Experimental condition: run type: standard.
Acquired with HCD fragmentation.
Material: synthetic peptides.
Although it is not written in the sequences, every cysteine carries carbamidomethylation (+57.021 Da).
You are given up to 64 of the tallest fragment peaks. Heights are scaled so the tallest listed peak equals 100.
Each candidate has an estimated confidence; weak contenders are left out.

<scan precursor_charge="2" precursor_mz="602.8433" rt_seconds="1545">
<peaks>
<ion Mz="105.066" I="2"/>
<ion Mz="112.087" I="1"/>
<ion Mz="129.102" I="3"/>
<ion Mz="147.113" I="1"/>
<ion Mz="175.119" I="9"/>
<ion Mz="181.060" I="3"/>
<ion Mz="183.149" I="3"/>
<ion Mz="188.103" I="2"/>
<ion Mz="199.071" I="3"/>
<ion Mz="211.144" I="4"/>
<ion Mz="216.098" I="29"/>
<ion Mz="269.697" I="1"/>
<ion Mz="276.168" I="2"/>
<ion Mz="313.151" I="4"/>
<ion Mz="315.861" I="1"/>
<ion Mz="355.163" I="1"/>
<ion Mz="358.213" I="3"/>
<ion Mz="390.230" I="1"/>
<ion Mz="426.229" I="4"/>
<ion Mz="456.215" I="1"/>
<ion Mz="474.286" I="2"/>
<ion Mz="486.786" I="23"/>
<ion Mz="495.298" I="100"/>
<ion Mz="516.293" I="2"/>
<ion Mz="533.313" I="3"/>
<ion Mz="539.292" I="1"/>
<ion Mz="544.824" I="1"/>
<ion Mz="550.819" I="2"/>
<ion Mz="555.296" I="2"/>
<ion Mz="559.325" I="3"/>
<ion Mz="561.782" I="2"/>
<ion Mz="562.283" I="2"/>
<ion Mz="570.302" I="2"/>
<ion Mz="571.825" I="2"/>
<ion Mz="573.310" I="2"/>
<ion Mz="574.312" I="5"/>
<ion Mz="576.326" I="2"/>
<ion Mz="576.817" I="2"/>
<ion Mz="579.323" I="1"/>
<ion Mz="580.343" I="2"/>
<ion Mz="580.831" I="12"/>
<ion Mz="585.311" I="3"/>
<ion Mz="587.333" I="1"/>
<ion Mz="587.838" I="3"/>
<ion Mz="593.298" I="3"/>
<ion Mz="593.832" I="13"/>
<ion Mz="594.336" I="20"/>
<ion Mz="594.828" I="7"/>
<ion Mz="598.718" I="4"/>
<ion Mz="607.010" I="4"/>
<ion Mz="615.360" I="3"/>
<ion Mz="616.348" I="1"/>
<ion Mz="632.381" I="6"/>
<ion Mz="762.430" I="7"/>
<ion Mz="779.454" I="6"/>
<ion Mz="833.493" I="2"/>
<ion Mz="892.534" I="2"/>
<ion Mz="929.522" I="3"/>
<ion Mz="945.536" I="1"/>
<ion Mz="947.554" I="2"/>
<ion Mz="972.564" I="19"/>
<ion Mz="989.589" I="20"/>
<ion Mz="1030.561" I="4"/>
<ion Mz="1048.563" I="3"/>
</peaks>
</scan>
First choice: SQPLFVTRTR
Certainty: 0.99
Calculated mass: 1203.6724 Da
Cleavages seen: 8 of 9
Ions assigned: [(175.119, "y1"), (276.168, "y2"), (533.313, "y4"), (632.381, "y5"), (779.454, "y6"), (390.230, "y6++"), (892.534, "y7"), (989.589, "y8"), (495.298, "y8++"), (559.325, "y9++"), (216.098, "b2"), (313.151, "b3"), (426.229, "b4"), (573.310, "b5"), (929.522, "b8"), (1030.561, "b9"), (516.293, "y4-NH3"), (615.360, "y5-NH3"), (762.430, "y6-NH3"), (972.564, "y8-NH3"), (486.786, "y8-NH3++"), (550.819, "y9-NH3++"), (199.071, "b2-NH3"), (555.296, "b5-H2O"), (188.103, "a2"), (593.832, "parent-H2O++"), (594.336, "parent-NH3++"), (183.149, "internal-PL-CO"), (211.144, "internal-PL"), (358.213, "internal-PLF"), (112.087, "imm. R-NH3")]